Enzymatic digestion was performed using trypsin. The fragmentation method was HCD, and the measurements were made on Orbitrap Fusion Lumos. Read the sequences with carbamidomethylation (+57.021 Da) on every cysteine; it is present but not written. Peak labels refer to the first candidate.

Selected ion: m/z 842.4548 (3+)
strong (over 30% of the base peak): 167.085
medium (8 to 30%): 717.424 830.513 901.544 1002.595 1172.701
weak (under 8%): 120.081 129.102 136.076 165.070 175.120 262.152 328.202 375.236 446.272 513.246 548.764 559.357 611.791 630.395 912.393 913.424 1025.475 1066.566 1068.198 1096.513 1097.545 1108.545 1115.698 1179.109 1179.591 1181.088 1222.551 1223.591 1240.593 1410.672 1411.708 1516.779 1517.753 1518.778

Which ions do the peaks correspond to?
y1 at 175.120, y2 at 262.152, y3 at 375.236, y4 at 446.272, y5 at 559.357, y6 at 630.395, y7 at 717.424, y8 at 830.513, y9 at 901.544, y10 at 1002.595, y12 at 1172.701, b7 at 912.393, b8 at 1025.475, b8²⁺ at 513.246, b9 at 1096.513, b9²⁺ at 548.764, b13 at 1410.672, b11-H2O at 1222.551, Imm-Y at 136.076

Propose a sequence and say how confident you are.
IHSTYM[Oxidation]YLAGSIGLTALSAIAISR, 0.99